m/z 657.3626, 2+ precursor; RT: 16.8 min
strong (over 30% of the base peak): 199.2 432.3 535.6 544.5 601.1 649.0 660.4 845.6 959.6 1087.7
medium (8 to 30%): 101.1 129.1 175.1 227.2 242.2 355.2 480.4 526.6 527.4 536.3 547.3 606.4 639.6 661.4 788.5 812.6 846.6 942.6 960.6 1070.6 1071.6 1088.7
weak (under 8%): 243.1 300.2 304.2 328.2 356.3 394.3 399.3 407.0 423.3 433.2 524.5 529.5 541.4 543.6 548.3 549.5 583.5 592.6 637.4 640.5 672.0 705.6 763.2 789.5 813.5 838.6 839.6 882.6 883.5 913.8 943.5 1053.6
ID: LLQNGKIDQER
P(correct): 99%
Precursor error: +0.6 ppm; Intensity explained: 59%; Cleavages seen: 10 of 10; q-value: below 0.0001; Protein: Uncharacterized protein (TGME49_316255, S8GBG4); Location: 66-76; Measured neutral mass: 1312.711 Da
Interpreted peaks: 175.1 y1+, 199.2 a2+, 227.2 b2+, 304.2 y2+, 355.2 b3+, 423.3 y7++, 432.3 y3+, 433.2 y3+ isotope, 480.4 y8++, 544.5 y9++, 547.3 y4+, 548.3 y4+ isotope, 601.1 y10++, 637.4 b6-NH3+, 660.4 y5+, 661.4 y5+ isotope, 788.5 y6+, 789.5 y6+ isotope, 845.6 y7+, 846.6 y7+ isotope, 882.6 b8+, 942.6 y8-NH3+, 943.5 y8-NH3+ isotope, 959.6 y8+, 960.6 y8+ isotope, 1070.6 y9-NH3+, 1071.6 y9-NH3+ isotope, 1087.7 y9+, 1088.7 y9+ isotope

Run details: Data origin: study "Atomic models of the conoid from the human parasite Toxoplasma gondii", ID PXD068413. Sample from Toxoplasma gondii. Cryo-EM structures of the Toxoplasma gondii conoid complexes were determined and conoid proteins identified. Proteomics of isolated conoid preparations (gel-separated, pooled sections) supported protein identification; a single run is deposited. Proteins were digested with trypsin. Mass spectrometer used: Orbitrap Eclipse. Low-resolution MS/MS; allow 0.5 m/z on fragment masses.